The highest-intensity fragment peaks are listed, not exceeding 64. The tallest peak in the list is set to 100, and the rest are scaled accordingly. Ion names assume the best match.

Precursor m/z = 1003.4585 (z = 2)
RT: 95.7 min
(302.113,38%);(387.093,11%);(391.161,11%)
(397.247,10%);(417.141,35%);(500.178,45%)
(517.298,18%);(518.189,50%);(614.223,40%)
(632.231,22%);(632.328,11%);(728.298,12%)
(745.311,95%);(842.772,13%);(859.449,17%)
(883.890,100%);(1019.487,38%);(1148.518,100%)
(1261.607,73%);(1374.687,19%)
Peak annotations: 1148.518 y_9, 745.311 b_6, 1261.607 y_10, 518.189 b_4, 500.178 b_4-H2O, 614.223 b_5-H2O, 1019.487 y_8, 302.113 b_2, 417.141 b_3, 632.231 b_5, 1374.687 y_11, 517.298 y_4, 859.449 y_7, 728.298 b_6-NH3, 632.328 y_5
Shortlist:
* (+27.99)-SWDTNLIEC(+57.02)NLDQELK, 90%
Mods: formylation on the N-terminus and carbamidomethylation on C9 | Molecular formula: C85H132N22O32S | Precursor error: -3.7 ppm | Explained intensity: 81% | Backbone bonds with an ion: 10 of 15 | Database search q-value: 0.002 | Stretches of unproven order: S1-W2, N10-L11, Q13-K16

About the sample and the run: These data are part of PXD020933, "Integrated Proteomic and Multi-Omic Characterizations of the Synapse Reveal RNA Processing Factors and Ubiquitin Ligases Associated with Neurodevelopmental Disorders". Species listed for the study: Homo sapiens and Mus musculus. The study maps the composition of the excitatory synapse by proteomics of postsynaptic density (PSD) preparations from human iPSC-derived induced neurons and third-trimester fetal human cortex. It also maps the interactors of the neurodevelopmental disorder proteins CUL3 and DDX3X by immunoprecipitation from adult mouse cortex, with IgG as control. Experimental condition: strain: hiPSC-derived induced neurons; material: induced neurons; time: 3 weeks; extract: postsynaptic density fraction. Digestion enzyme: trypsin. Mass spectrometer Q Exactive, fragmentation HCD.